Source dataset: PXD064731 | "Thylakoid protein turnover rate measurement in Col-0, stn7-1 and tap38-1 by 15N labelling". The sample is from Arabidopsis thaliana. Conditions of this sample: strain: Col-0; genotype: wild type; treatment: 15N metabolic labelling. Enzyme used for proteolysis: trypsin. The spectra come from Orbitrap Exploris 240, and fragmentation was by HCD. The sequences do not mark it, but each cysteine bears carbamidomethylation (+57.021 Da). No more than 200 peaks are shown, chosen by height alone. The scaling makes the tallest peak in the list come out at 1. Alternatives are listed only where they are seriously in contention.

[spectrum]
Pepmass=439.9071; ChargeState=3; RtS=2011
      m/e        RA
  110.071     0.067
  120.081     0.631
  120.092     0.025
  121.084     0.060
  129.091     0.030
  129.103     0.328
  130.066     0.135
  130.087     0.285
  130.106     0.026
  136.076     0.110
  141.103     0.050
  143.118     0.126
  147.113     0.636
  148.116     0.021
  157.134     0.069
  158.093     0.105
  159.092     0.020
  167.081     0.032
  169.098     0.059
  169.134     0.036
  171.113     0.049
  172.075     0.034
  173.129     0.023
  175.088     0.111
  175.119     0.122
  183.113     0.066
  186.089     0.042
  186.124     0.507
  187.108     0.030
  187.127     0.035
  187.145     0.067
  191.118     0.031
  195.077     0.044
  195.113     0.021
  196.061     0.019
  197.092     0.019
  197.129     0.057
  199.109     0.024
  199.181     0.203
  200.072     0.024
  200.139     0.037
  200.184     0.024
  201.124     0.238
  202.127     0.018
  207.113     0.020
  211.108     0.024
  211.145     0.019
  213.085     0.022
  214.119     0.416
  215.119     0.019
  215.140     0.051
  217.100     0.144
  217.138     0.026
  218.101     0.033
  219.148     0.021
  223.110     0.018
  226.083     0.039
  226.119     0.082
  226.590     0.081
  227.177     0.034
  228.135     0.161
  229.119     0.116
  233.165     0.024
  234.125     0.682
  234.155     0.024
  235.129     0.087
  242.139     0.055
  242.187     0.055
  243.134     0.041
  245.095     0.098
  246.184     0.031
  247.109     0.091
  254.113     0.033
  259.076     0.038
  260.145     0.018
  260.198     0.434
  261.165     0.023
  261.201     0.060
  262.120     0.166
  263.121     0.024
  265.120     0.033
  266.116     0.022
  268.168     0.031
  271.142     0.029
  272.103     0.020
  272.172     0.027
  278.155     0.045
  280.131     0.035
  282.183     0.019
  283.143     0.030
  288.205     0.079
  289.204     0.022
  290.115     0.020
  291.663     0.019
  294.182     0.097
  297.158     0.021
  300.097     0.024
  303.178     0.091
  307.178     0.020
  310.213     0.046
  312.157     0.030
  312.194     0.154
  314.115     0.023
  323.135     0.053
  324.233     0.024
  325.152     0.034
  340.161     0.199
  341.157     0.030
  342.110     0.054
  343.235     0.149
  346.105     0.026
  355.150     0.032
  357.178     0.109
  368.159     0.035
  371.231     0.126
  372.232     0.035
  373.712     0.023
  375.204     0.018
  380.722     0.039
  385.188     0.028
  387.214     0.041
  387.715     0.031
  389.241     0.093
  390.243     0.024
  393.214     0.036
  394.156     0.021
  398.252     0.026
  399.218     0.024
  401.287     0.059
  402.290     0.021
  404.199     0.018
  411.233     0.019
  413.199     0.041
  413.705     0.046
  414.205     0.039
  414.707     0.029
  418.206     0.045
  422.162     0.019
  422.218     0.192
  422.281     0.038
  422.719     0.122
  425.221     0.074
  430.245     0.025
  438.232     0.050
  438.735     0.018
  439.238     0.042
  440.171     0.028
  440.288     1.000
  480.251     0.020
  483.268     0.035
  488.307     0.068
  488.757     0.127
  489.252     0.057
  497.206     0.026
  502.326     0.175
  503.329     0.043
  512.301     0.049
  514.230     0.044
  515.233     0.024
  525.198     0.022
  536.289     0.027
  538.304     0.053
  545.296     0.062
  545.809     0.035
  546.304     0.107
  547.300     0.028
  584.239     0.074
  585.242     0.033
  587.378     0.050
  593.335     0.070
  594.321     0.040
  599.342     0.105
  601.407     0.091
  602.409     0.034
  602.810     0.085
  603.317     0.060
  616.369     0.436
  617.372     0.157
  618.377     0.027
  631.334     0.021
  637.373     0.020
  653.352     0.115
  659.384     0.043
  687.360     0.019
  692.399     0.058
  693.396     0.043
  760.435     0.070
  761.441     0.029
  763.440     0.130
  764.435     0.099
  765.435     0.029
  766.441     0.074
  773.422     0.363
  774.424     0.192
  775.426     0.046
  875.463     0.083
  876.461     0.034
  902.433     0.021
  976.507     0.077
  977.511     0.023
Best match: LDLTDTIKDGAR
Match probability: 90%
Modifications: none | Chemical formula: C55H96N16O21 | Precursor mass error: +4.5 ppm | Matched intensity: 11% | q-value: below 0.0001 | Order taken from the database: G10-A11
Annotation: 201.12 a(2); 488.76 y(9) 2+; 175.12 y(1); 229.12 b(2); 546.30 y(5); 158.09 y(1)-NH3; 303.18 y(3); 602.81 y(11) 2+; 875.46 y(8); 976.51 y(9); 760.44 y(7); 545.30 y(10) 2+; 603.32 y(11) 2+ iso1; 438.23 y(8) 2+; 418.21 y(4); 659.38 y(6); 380.72 y(7) 2+; 876.46 y(8) iso1; 761.44 y(7) iso1; 536.29 y(10)-H2O 2+; 211.11 b(2)-H2O; 977.51 y(9) iso1; 480.25 y(9)-NH3 2+; 438.74 y(8) 2+ iso1; 202.13 a(2) iso1